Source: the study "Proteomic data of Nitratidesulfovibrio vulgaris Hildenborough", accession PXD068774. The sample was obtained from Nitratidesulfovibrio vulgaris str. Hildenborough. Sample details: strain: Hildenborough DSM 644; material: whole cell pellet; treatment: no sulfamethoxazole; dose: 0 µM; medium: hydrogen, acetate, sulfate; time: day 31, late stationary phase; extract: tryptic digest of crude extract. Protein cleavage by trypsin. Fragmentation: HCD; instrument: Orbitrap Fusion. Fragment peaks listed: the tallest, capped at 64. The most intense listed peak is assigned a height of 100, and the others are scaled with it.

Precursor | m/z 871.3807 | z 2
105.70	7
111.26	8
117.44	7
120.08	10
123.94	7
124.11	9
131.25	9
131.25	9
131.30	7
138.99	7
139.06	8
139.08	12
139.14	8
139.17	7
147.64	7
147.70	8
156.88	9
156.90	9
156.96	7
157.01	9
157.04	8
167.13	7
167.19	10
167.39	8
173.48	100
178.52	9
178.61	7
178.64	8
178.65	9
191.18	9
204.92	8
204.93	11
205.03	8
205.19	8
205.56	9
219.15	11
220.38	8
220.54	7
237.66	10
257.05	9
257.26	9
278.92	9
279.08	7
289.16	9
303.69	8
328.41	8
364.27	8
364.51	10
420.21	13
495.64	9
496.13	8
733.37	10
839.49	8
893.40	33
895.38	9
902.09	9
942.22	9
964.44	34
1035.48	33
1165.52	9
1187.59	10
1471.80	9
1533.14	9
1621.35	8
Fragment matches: 120.08 -> imm. F | 219.15 -> a2 | 289.16 -> y3 | 420.21 -> y4 | 733.37 -> y7 | 893.40 -> y8 | 964.44 -> y9 | 1035.48 -> y10
Matches:
1. VFDSEEAAC(+57.02)EAIMGGR: fairly high
Precursor error: +1.2 ppm
Matched intensity: 21%
Bonds covered: 6 of 15
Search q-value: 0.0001
Protein match: Dihydroxy-acid dehydratase (ilvD, Q725Q1)
Location: 407-422
Observed mass: 1740.747 Da
Order taken from the database: V1-E6, E10-I12, G14-R16